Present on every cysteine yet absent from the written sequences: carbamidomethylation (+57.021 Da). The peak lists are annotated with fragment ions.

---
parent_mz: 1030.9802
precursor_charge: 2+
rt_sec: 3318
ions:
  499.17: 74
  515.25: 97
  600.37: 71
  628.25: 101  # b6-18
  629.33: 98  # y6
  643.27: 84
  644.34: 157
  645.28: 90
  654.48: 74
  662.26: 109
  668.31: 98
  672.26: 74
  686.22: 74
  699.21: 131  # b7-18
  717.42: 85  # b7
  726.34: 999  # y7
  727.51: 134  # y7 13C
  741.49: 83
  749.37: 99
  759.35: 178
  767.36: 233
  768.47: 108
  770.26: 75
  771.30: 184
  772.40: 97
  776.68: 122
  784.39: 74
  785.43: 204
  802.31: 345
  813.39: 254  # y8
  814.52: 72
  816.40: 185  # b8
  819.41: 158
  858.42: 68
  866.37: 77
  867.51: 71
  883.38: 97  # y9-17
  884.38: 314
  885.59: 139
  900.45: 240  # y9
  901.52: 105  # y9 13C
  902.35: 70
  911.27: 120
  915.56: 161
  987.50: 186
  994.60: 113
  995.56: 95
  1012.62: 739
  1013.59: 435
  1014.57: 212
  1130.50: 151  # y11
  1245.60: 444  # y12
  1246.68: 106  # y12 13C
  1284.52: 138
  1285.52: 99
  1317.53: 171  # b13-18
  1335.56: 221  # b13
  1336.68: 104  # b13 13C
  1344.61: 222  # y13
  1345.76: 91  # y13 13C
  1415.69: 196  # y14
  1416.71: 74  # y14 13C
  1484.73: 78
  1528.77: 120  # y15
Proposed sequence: ECSGVLAVDTESSPPGQTAR (prob. 99%)
Mods: only the fixed ones
Elemental formula: C83H137N25O34S
Error: -1.1 ppm
Bonds covered: 9 of 19
Order taken from the database: E1-V5, T10-E11, P15-R20

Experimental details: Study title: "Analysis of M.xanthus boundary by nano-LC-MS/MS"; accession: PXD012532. The origin of the sample is Myxococcus xanthus DK 1622. The sample: strain: DK1622; material: colony cells from interaction zone; medium: CTT agar (1.5%); pairing: wild type with wild type (non-boundary); genotype: wild type. Proteolytic enzyme: trypsin. Acquisition: CID on LTQ Orbitrap Velos. Fragment masses are of low resolution, good to about 0.5 m/z.